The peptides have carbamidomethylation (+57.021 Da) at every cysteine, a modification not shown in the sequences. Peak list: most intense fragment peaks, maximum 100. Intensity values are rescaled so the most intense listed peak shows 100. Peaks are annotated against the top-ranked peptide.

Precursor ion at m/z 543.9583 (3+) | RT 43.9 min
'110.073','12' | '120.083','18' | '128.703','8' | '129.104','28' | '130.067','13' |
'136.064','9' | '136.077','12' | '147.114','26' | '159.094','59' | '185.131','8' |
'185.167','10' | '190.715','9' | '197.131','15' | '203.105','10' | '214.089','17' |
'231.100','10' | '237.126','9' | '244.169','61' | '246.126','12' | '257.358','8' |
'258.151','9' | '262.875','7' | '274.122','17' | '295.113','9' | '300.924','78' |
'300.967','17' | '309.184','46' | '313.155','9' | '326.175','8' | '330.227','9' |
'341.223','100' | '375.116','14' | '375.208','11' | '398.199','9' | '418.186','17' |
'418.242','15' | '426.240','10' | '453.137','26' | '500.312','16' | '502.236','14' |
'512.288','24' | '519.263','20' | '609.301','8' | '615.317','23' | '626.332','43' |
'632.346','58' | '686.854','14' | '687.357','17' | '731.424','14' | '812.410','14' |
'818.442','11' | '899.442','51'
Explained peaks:
| m/z | ion |
|---|---|
| 147.11 | y1 |
| 244.17 | y2 |
| 341.22 | y3 |
| 512.29 | y5 |
| 626.33 | y6 |
| 812.41 | y7 |
| 899.44 | y8 |
| 686.85 | y12^2+ |
| 258.15 | b2 |
| 519.26 | b4 |
| 632.35 | b5 |
| 731.42 | b6 |
| 818.44 | b7 |
| 129.10 | y1-H2O |
| 609.30 | y6-NH3 |
| 398.20 | y7-NH3^2+ |
| 502.24 | b4-NH3 |
| 615.32 | b5-NH3 |
| 246.13 | int(SW-CO) |
| 274.12 | int(SW) |
| 375.21 | int(FNL) |
| 120.08 | imm. F |
| 159.09 | imm. W |
| 687.36 | y12^2+ isotope |
Best hit: KEFNLVSWNGNPPK
Estimated probability: 99%
Elemental formula: C75H112N20O21
Theoretical neutral mass: 1628.8311 Da
Mass error: +13.5 ppm
Matched intensity: 60%
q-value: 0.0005
Precursor neutral mass: 1628.853 Da
Residues whose order the peaks leave open: K1-E2, F3-N4, G10-N11

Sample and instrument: Experimental condition: material: bacterial cells; medium: meat simulation medium; time: exponential growth phase. The digest was prepared with trypsin. Instrument and fragmentation method: Q Exactive HF-X, HCD.